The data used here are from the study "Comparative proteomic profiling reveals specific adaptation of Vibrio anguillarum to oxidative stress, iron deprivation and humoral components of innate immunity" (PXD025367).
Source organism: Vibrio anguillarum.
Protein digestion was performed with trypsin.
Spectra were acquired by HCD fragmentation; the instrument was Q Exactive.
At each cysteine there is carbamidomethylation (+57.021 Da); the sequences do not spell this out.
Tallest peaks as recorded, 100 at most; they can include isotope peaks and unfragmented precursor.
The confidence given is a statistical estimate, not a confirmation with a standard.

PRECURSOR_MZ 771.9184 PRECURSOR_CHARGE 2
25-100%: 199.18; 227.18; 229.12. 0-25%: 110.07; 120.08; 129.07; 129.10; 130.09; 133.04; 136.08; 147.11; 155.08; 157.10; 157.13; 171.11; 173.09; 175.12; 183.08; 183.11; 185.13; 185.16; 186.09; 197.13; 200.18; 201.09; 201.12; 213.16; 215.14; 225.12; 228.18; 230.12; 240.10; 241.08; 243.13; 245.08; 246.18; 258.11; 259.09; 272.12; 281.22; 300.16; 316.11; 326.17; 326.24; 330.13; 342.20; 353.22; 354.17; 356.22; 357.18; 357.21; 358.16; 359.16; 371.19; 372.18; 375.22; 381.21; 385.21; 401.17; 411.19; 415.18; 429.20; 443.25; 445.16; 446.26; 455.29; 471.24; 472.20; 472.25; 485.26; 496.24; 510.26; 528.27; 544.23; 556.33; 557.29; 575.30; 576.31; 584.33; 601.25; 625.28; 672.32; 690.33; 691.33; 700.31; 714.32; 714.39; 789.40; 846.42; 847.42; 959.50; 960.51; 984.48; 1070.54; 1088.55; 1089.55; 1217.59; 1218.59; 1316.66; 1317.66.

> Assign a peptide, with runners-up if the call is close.
IIVEQ[Deamidated]LGVDEAEVK [almost certain]

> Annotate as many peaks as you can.
129.10 [y1-H2O] | 130.09 [y1-NH3] | 147.11 [y1] | 157.10 [GV internal] | 171.11 [LG internal] | 173.09 [EA-CO internal] | 183.08 [EA-H2O internal] | 185.16 [IV-CO internal] | 199.18 [a2] | 200.18 [a2 isotope] | 201.09 [EA internal] | 201.12 [VE-CO internal] | 213.16 [IV internal] | 215.14 [Q[Deamidated]L-CO internal] | 227.18 [b2] | 228.18 [b2 isotope] | 229.12 [VE internal] | 230.12 [VE internal isotope] | 241.08 [EQ[Deamidated]-H2O internal] | 243.13 [Q[Deamidated]L internal] | 245.08 [DE internal] | 246.18 [y2] | 259.09 [EQ[Deamidated] internal] | 272.12 [GVD internal] | 300.16 [Q[Deamidated]LG internal] | 316.11 [DEA internal] | 326.24 [b3] | 330.13 [EAE internal] | 342.20 [IVE internal] | 354.17 [EQ[Deamidated]L-H2O internal] | 357.21 [y3-H2O] | 358.16 [VEQ[Deamidated] internal] | 359.16 [VEQ[Deamidated] internal isotope] | 372.18 [EQ[Deamidated]L internal] | 375.22 [y3] | 385.21 [LGVD internal] | 401.17 [GVDE internal] | 415.18 [VDEA internal] | 429.20 [EQ[Deamidated]LG internal] | 445.16 [DEAE internal] | 446.26 [y4] | 455.29 [b4] | 471.24 [IVEQ[Deamidated] internal] | 472.25 [IVEQ[Deamidated] internal isotope] | 556.33 [a5] | 557.29 [y5-H2O] | 575.30 [y5] | 576.31 [y5 isotope] | 584.33 [b5] | 672.32 [y6-H2O] | 690.33 [y6] | 691.33 [y6 isotope] | 789.40 [y7] | 846.42 [y8] | 847.42 [y8 isotope] | 959.50 [y9] | 960.51 [y9 isotope] | 1070.54 [y10-H2O] | 1088.55 [y10] | 1089.55 [y10 isotope] | 1217.59 [y11] | 1218.59 [y11 isotope] | 1316.66 [y12] | 1317.66 [y12 isotope]

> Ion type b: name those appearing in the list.
b2, b3, b4 and b5.

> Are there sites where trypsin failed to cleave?
None.

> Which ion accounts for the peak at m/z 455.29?
The signal at m/z 455.29 is annotated b4: the first 4 residues (IIVE), charge 1+.